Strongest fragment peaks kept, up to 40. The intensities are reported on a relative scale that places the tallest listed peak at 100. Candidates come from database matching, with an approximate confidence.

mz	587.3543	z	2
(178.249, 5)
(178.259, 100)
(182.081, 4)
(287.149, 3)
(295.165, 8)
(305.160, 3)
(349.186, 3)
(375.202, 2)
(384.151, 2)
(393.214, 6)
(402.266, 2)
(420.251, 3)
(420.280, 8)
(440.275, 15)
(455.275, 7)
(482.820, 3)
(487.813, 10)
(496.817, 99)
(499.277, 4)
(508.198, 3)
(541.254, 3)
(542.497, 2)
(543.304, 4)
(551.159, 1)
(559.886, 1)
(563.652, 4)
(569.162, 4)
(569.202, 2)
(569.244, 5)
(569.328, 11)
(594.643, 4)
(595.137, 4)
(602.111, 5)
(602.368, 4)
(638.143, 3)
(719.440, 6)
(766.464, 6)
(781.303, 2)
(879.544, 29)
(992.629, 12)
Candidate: RIGQPTLLLY, probability 0.90
Modified residues: none
Theoretical neutral mass: 1172.6917 Da
Share of listed intensity explained: 49%
Bonds covered: 4 of 9
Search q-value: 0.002
Species: Homo sapiens
Order not fixed by the main ion series: R1-Q4, P5-L7
Explained peaks: 182.081 -> y(1) | 295.165 -> y(2) | 440.275 -> b(8)(2+) | 455.275 -> b(4) | 487.813 -> b(9)-H2O(2+) | 496.817 -> b(9)(2+) | 719.440 -> y(6) | 766.464 -> b(7) | 879.544 -> b(8) | 992.629 -> b(9)

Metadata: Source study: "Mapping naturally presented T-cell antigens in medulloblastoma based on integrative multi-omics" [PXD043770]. This one is from Homo sapiens. Sample conditions: material: brain tumor tissue; clinical group: medulloblastoma; extract: HLA class I immunoprecipitation (W6/32). Data were acquired on peptides that had not been treated with a protease. Instrument = Orbitrap Fusion Lumos; fragmentation = CID.